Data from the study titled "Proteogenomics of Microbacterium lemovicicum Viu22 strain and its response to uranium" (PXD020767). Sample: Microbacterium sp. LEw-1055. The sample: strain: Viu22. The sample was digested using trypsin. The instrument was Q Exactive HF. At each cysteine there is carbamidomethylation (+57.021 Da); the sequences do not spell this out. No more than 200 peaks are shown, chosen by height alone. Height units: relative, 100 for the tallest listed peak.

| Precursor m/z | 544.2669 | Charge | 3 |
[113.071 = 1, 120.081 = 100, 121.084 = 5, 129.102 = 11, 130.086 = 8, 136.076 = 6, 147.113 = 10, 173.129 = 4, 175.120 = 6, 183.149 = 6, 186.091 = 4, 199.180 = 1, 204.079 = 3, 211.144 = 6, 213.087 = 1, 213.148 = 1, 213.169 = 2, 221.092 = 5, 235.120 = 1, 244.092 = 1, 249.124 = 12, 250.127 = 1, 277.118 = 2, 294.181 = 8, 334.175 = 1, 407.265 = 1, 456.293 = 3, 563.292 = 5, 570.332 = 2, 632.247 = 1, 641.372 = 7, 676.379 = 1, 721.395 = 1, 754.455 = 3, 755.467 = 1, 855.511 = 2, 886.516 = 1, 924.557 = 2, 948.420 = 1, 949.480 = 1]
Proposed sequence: FENGPHDLAAGDIFK
Assignment confidence: fairly high, 90%
Modifications: none; Monoisotopic mass: 1629.7787 Da; Precursor mass error: +0.1 ppm; Matched intensity: 67%; Cleavages seen: 4 of 14; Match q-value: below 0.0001; Measured neutral mass: 1629.779 Da; Order not shown by the fragments: F1-E2, N3-D12
Peak annotations:
120.081  imm. F
121.084  imm. F iso1
129.102  y1-H2O
130.086  y1-NH3
147.113  y1
235.120  PH internal
244.092  EN internal
249.124  a2
250.127  a2 iso1
277.118  b2
294.181  y2
407.265  y3
Likely interfering peptide: YGLLANPALR (2+), giving y1 175.120, b2 221.092, b3 334.175, y4 456.293, y5 570.332, y6 641.372, y7 754.455, y9 924.557